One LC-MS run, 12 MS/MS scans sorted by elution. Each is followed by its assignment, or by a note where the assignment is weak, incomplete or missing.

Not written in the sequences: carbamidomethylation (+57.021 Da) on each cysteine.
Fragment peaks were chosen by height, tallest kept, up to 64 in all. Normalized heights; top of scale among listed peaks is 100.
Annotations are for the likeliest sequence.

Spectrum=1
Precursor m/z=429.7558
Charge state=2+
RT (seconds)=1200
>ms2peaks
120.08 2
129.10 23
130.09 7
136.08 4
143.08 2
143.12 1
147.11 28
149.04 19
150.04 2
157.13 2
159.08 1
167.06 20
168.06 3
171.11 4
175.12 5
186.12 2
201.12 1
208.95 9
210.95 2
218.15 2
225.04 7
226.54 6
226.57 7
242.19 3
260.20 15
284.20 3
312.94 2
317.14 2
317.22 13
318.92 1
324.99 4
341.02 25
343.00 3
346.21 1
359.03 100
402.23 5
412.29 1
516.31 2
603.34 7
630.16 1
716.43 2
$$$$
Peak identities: 129.10 = y(1)-H2O | 130.09 = y(1)-NH3 | 143.08 = b(2) | 147.11 = y(1) | 201.12 = y(2)-NH3 | 218.15 = y(2) | 346.21 = y(3) | 516.31 = y(5) | 603.34 = y(6) | 716.43 = y(7)
Peptide matches:
* AAISAVQAK 90%
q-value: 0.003
Taxon: Fervidobacterium changbaicum
Order not shown by the fragments: A5-V6

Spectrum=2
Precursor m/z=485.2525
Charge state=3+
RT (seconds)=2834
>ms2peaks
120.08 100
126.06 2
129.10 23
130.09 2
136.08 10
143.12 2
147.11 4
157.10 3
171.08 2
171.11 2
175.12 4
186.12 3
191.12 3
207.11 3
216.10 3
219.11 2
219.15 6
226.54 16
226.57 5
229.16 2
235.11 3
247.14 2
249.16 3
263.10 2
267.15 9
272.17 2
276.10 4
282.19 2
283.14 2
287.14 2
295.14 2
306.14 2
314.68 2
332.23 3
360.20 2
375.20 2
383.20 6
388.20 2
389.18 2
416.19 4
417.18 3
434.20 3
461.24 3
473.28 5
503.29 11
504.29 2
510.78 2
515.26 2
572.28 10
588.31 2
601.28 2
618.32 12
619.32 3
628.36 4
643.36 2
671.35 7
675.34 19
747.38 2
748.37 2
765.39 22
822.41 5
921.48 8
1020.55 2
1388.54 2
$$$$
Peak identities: 120.08 = imm F | 129.10 = y(1)-H2O | 130.09 = y(1)-NH3 | 147.11 = y(1) | 157.10 = int(VG) | 186.12 = int(GK) | 191.12 = int(AF-CO) | 216.10 = b(2) | 219.11 = int(AF) | 219.15 = int(FV-CO) | 235.11 = int(FD-CO) | 247.14 = int(FV) | 263.10 = int(FD) | 287.14 = b(3) | 306.14 = int(SAF) | 332.23 = y(3) | 383.20 = y(7) 2+ | 416.19 = b(4)-H2O | 417.18 = b(4)-NH3 | 434.20 = b(4) | 461.24 = y(9) 2+ | 503.29 = y(5) | 510.78 = y(10) 2+ | 515.26 = b(5)-H2O | 572.28 = b(6)-H2O | 618.32 = y(6) | 671.35 = b(7)-H2O | 747.38 = y(7)-H2O | 748.37 = y(7)-NH3 | 765.39 = y(7) | 921.48 = y(9) | 1020.55 = y(10)
Peptide matches:
* QSAFVGVFDGNGKK 99%
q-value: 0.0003
Taxon: Fervidobacterium changbaicum
Order not shown by the fragments: Q1-S2, G6-V7, G10-N11, G12-K13

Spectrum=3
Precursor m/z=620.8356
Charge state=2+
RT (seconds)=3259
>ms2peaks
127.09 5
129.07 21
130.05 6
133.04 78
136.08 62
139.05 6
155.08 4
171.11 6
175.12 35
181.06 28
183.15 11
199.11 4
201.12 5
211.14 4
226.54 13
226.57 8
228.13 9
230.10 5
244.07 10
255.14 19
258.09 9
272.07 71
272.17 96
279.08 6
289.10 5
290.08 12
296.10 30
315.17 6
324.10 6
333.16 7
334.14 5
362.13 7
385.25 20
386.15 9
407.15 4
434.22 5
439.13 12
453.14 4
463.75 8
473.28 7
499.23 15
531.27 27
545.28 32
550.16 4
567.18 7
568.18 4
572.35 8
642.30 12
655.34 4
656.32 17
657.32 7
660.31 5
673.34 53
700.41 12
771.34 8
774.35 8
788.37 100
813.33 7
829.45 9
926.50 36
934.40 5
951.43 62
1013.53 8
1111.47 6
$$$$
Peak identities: 175.12 = y(1) | 228.13 = b(3) | 315.17 = b(4) | 463.75 = y(8) 2+ | 473.28 = y(4) | 572.35 = y(5) | 700.41 = y(6) | 829.45 = y(7) | 926.50 = y(8) | 1013.53 = y(9)
Peptide matches:
* GGLSPEQVINAR 90%
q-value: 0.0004
Taxon: Fervidobacterium changbaicum
Order not shown by the fragments: G1-L3, I9-A11

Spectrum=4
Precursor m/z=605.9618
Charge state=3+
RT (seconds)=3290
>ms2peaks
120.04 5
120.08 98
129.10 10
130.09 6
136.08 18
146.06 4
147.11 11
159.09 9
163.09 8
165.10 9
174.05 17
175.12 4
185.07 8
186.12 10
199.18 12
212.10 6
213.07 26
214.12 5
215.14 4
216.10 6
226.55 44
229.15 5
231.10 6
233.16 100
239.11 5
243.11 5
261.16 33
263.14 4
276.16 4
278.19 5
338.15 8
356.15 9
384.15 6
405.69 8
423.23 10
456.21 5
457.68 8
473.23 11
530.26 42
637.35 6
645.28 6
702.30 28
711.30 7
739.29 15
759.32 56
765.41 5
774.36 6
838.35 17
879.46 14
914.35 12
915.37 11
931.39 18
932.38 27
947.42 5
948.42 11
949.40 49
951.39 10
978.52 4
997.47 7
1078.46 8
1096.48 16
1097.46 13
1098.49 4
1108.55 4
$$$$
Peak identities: 120.08 = imm F | 129.10 = y(1)-H2O | 130.09 = y(1)-NH3 | 136.08 = imm Y | 147.11 = y(1) | 276.16 = y(2) | 423.23 = y(3) | 637.35 = y(5) | 711.30 = a(6) | 739.29 = b(6) | 765.41 = y(6) | 838.35 = b(7) | 879.46 = y(7) | 978.52 = y(8)
Peptide matches:
* FM[Oxidation]HSGYVVNQTIFEK 95%
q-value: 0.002
Taxon: Fervidobacterium changbaicum
Order not shown by the fragments: F1-Y6, T11-I12

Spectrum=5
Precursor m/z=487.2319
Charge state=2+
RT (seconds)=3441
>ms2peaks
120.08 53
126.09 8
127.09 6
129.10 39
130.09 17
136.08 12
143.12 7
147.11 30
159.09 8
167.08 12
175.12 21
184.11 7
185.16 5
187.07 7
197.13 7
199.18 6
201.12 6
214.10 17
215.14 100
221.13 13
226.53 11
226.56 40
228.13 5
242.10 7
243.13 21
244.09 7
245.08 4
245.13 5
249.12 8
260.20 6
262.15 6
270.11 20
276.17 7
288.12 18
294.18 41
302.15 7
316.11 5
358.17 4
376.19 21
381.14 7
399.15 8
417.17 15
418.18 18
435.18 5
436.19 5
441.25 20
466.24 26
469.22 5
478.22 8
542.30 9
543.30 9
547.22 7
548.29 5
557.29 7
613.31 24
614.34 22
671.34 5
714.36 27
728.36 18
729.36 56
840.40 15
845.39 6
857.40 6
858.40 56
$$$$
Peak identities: 120.08 = imm F | 175.12 = y(1) | 242.10 = b(2)-H2O | 245.13 = y(2)-NH3 | 262.15 = y(2) | 466.24 = y(4) | 478.22 = precursor-H2O 2+ | 613.31 = y(5) | 714.36 = y(6) | 845.39 = y(7)
Peptide matches:
* QMTFGFSR 99%
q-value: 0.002
Taxon: Fervidobacterium changbaicum
Order not shown by the fragments: G5-F6

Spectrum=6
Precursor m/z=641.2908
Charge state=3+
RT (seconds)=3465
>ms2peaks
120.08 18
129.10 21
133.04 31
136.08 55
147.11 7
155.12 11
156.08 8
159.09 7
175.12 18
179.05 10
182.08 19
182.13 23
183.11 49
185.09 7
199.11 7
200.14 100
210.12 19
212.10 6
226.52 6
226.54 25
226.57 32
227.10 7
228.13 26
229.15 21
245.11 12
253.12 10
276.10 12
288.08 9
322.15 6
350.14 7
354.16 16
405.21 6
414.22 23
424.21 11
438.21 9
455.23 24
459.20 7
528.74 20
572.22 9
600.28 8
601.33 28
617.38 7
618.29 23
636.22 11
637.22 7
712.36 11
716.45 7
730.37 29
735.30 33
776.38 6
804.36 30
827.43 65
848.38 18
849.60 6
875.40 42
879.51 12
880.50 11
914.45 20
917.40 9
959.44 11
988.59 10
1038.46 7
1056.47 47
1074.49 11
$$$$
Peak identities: 133.04 = imm C(cam) | 136.08 = imm Y | 227.10 = y(2)-H2O | 245.11 = y(2) | 405.21 = y(7)-H2O 2+ | 414.22 = y(7) 2+ | 528.74 = y(9)-H2O 2+ | 601.33 = y(5) | 636.22 = b(5) | 712.36 = y(6)-H2O | 730.37 = y(6) | 735.30 = b(6) | 827.43 = y(7) | 848.38 = b(7) | 914.45 = y(8) | 1056.47 = y(9)-H2O | 1074.49 = y(9)
Peptide matches:
* MGM[Oxidation]HYVICSPESLRPE 70%
* M[Oxidation]GMHYVICSPESLRPE 25%
The site of the modification is ambiguous.
Taxon: Fervidobacterium changbaicum

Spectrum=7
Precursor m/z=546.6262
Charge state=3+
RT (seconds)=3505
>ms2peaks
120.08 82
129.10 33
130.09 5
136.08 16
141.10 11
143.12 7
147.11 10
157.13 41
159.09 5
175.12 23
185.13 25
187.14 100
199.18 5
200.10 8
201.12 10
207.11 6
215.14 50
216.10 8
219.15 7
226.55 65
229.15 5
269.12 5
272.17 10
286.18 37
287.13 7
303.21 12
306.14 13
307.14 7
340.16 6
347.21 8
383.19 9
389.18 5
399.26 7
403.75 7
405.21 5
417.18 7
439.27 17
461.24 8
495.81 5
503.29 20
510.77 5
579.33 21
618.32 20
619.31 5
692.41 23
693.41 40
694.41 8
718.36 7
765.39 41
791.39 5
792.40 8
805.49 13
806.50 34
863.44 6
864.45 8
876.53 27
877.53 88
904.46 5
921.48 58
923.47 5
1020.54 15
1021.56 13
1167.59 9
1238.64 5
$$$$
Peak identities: 120.08 = imm F | 129.10 = y(1)-H2O | 130.09 = y(1)-NH3 | 147.11 = y(1) | 157.13 = a(2) | 185.13 = b(2) | 269.12 = int(AQS-H2O) | 287.13 = int(AQS) | 306.14 = int(SAF) | 383.19 = y(7) 2+ | 405.21 = int(SAFV) | 461.24 = y(9) 2+ | 503.29 = y(5) | 510.77 = y(10) 2+ | 618.32 = b(6) | 718.36 = y(14)-H2O 2+ | 765.39 = y(7) | 864.45 = y(8) | 904.46 = y(9)-NH3 | 921.48 = y(9) | 1020.54 = b(10) | 1167.59 = y(11) | 1238.64 = y(12)
Peptide matches:
* LAQSAFVGVFDGNGKK 99%
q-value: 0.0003
Taxon: Fervidobacterium changbaicum
Order not shown by the fragments: L1-A2, Q3-S4, G12-K15

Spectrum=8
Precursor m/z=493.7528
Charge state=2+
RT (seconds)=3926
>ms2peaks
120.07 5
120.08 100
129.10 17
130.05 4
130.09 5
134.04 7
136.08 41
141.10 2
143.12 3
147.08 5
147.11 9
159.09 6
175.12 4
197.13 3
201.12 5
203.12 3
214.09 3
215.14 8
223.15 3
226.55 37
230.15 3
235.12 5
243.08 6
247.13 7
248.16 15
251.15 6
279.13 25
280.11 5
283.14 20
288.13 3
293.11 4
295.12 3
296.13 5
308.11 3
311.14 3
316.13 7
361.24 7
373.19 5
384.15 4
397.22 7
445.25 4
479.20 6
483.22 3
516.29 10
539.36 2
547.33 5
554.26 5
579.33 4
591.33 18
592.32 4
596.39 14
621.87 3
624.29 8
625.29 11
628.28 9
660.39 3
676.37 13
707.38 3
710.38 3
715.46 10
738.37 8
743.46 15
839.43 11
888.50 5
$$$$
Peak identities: 120.08 = imm F | 129.10 = y(1)-H2O | 130.09 = y(1)-NH3 | 136.08 = imm Y | 147.11 = y(1) | 159.09 = imm W | 197.13 = int(IT-H2O) | 215.14 = int(IT) | 230.15 = y(2)-H2O | 248.16 = y(2) | 283.14 = a(2) | 288.13 = int(EW-CO) | 293.11 = int(YE) | 311.14 = b(2) | 316.13 = int(EW) | 361.24 = y(3) | 479.20 = int(YEW) | 547.33 = y(4) | 676.37 = y(5) | 839.43 = y(6)
Peptide matches:
* FYEWITK 95%
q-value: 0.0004
Taxon: Fervidobacterium changbaicum
Order not shown by the fragments: none

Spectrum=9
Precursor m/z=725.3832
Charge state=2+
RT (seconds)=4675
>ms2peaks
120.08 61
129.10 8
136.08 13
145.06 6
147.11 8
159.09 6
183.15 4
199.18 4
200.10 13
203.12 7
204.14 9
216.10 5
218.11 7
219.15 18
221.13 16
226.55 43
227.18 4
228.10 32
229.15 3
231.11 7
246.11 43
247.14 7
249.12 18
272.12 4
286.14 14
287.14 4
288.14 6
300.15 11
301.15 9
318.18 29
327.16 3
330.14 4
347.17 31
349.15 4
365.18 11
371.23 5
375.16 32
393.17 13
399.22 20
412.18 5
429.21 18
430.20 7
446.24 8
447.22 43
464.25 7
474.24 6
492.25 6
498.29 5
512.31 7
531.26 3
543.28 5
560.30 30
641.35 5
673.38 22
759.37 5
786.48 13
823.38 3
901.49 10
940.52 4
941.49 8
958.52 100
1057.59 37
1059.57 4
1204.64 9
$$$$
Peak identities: 120.08 = imm F | 129.10 = y(1)-H2O | 145.06 = b(2) | 147.11 = y(1) | 199.18 = int(IL-CO) | 204.14 = y(2) | 218.11 = a(3) | 219.15 = int(FV-CO) | 221.13 = int(TF-CO) | 227.18 = int(IL) | 228.10 = b(3)-H2O | 231.11 = int(TF-H2O) | 246.11 = b(3) | 247.14 = int(FV) | 249.12 = int(TF) | 272.12 = int(VGD) | 286.14 = int(GDI) | 301.15 = y(3)-NH3 | 318.18 = y(3) | 365.18 = a(4) | 375.16 = b(4)-H2O | 393.17 = b(4) | 399.22 = int(GDIL) | 429.21 = y(4)-H2O | 447.22 = y(4) | 464.25 = a(5) | 474.24 = b(5)-H2O | 492.25 = b(5) | 531.26 = b(6)-H2O | 543.28 = y(5)-NH3 | 560.30 = y(5) | 673.38 = y(6) | 759.37 = b(8)-H2O | 786.48 = y(7) | 901.49 = y(8) | 940.52 = y(9)-H2O | 941.49 = y(9)-NH3 | 958.52 = y(9) | 1057.59 = y(10) | 1204.64 = y(11)
Peptide matches:
* SGTFVGDILIENGK 99%
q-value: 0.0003
Taxon: Fervidobacterium changbaicum
Order not shown by the fragments: S1-G2

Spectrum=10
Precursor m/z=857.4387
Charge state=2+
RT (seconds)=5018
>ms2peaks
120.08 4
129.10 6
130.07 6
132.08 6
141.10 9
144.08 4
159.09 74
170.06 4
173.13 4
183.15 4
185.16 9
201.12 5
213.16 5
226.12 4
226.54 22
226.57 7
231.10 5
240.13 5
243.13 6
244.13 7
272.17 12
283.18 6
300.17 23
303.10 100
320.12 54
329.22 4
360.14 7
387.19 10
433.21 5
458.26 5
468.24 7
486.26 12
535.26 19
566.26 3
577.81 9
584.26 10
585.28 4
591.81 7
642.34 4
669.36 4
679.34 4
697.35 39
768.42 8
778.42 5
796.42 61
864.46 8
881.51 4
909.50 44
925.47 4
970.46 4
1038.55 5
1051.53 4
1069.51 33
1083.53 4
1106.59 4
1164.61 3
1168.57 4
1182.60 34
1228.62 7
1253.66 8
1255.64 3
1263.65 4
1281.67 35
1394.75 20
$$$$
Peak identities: 129.10 = a(2) | 159.09 = imm W | 173.13 = int(SL-CO) | 185.16 = int(IV-CO) | 201.12 = int(SL) | 213.16 = int(IV) | 226.12 = b(3)-H2O | 243.13 = int(LE) | 244.13 = b(3) | 272.17 = int(IW-CO) | 283.18 = int(PGK) | 300.17 = int(IW) | 320.12 = y(2) | 387.19 = int(GSLE) | 433.21 = y(3) | 458.26 = a(5) | 468.24 = b(5)-H2O | 486.26 = b(5) | 535.26 = b(11) 2+ | 591.81 = b(12) 2+ | 679.34 = y(12) 2+ | 768.42 = b(8) | 1069.51 = b(11) | 1182.60 = b(12) | 1228.62 = y(11) | 1263.65 = b(13)-H2O | 1281.67 = b(13) | 1394.75 = b(14)
Peptide matches:
* VGSLEPGKDADIVIWD 99%
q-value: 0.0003
Taxon: Fervidobacterium changbaicum
Order not shown by the fragments: V1-S3, P6-K8, D9-D11, W15-D16

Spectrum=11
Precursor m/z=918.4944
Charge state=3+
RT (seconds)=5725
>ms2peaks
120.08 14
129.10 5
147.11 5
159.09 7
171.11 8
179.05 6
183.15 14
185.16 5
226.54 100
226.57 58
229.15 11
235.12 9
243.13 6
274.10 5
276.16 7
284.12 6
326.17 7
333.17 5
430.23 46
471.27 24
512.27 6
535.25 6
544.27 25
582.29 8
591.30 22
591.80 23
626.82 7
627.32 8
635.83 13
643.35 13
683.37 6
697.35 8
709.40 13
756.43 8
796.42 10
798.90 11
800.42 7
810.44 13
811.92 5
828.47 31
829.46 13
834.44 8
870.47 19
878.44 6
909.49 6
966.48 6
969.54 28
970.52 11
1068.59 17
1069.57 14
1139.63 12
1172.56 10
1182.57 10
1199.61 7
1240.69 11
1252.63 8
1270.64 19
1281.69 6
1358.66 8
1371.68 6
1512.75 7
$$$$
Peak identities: 120.08 = imm F | 129.10 = y(1)-H2O | 147.11 = y(1) | 284.12 = int(PGE) | 333.17 = y(3) | 430.23 = y(4) | 512.27 = b(10)-H2O 2+ | 544.27 = y(5) | 591.30 = b(12)-H2O 2+ | 591.80 = b(12)-H2O 2+ iso1 | 626.82 = b(13)-H2O 2+ | 627.32 = b(13)-H2O 2+ iso1 | 635.83 = b(13) 2+ | 643.35 = y(6) | 683.37 = b(14)-H2O 2+ | 756.43 = y(7) | 870.47 = y(8) | 969.54 = y(9) | 1068.59 = y(10) | 1139.63 = y(11) | 1199.61 = b(12) | 1240.69 = y(12) | 1252.63 = b(13)-H2O | 1270.64 = b(13) | 1512.75 = b(15)
Peptide matches:
* HDVFILTASGTGALETAVVNLVNPGEK isolated at M+1 99%
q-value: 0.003
Taxon: Fervidobacterium changbaicum
Order not shown by the fragments: H1-G12, L14-E15, G25-E26

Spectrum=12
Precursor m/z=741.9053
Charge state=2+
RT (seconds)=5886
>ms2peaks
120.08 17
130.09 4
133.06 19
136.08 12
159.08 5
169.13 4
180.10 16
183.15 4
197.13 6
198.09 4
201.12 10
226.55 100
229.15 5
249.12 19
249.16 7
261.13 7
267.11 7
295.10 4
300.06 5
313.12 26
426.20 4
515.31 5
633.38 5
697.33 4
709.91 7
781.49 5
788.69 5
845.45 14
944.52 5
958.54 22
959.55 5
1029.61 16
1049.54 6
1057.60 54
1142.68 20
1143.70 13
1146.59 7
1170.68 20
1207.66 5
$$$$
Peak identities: 120.08 = imm F | 136.08 = imm Y | 249.12 = y(2)-CH4SO | 249.16 = a(2) | 313.12 = y(2) | 426.20 = y(3) | 633.38 = b(5) | 845.45 = b(7) | 958.54 = b(8) | 1029.61 = a(9) | 1057.60 = b(9) | 1170.68 = b(10)
Peptide matches:
* IYSLRPDLVIM[Oxidation]F 80%

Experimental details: Species sampled: Fervidobacterium changbaicum. Recorded for this sample: strain: CBS-1; genome: CP026721. Protein digestion was performed with trypsin. Instrument: Orbitrap Exploris 480.